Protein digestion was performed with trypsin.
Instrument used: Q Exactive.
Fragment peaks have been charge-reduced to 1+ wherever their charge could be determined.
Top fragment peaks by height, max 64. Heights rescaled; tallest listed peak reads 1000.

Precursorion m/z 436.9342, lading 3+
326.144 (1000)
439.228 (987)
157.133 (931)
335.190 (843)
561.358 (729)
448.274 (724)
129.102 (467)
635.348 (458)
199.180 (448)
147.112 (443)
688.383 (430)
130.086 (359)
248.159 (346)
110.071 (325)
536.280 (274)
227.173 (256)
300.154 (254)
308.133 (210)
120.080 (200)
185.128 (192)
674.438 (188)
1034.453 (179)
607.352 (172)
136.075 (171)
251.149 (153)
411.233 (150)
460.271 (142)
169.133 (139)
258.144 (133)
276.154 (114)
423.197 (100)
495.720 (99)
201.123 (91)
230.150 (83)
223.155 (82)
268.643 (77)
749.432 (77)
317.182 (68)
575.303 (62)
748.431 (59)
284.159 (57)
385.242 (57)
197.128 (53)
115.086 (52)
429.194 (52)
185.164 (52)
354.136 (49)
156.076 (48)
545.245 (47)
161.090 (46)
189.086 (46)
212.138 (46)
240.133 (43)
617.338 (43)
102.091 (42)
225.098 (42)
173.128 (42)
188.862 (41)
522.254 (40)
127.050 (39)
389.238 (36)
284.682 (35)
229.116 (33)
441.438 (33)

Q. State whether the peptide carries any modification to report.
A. None to report.

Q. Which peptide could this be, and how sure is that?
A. TSHIPVIIISTK
Posterior probability: 0.99

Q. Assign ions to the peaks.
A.
immonium H 110.07
y1-H2O 129.10
y1-NH3 130.09
y1 147.11
a2 161.09
int(PV-CO) 169.13
int(IS-CO) 173.13
b2 189.09
int(PV) 197.13
int(II-CO) 199.18
int(IS) 201.12
int(HI-CO) 223.16
int(SH) 225.10
int(II) 227.17
y2-H2O 230.15
y2 248.16
int(HI) 251.15
b5++ 268.64
b3-H2O 308.13
y3-H2O 317.18
b3 326.14
y3 335.19
a4 411.23
b4 439.23
y4 448.27
b5 536.28
y5 561.36
a6 607.35
b6-H2O 617.34
b6 635.35
y6 674.44
b7 748.43

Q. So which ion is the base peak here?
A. The annotation at m/z 326.144 is b3, which stands for the first 3 residues (TSH), charge 1+.